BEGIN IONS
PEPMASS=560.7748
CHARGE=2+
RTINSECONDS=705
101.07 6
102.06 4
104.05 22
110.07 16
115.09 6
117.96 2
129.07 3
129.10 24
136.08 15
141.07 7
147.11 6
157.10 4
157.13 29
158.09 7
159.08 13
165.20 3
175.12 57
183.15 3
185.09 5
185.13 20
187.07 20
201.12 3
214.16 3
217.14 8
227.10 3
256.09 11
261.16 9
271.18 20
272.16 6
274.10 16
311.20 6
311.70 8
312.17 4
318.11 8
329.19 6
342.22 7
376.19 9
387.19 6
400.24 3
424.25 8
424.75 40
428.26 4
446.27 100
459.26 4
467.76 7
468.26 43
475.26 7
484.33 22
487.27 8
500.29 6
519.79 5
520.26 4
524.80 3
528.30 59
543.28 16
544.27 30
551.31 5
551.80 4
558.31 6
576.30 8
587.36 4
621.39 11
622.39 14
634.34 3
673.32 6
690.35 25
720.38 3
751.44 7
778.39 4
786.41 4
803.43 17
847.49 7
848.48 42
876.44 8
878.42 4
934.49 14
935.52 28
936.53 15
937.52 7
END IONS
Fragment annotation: y(6) 690.35 | y(1)-H2O 129.10 | M immonium 104.05 | b(2) 187.07 | y(7) 803.43 | y(8) 934.49 | a(2) 159.08 | y(3) 376.19 | y(2) 261.16 | y(5) 576.30 | b(3) 318.11 | y(4) 475.26 | y(1) 147.11 | y(6)-NH3 673.32 | y(7)-NH3 786.41 | E immonium 102.06
Leading candidate: GEMLNTVDNK
P(correct): 0.99
Modified residues: none
Chemical formula: C45H77N13O18S
Bond coverage: 8 of 9
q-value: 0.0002
Source protein: GrpB/Dephospho-CoA kinase (DEACI_1106, A0A8S0VW74)
Location: 2-11
Species: Acididesulfobacillus acetoxydans
Order not shown by the fragments: G1-E2

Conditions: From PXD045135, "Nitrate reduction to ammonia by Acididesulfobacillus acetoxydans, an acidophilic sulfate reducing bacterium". Sampled organism(s): Acididesulfobacillus acetoxydans. Sample details: strain: DSM 29876; material: cells; medium: anoxic basal medium with glycerol and yeast extract; time: mid-exponential phase; treatment: sulfate as electron acceptor (20 mM sulfate). Enzyme: trypsin. Instrument: Orbitrap Exploris 480; fragmentation: HCD.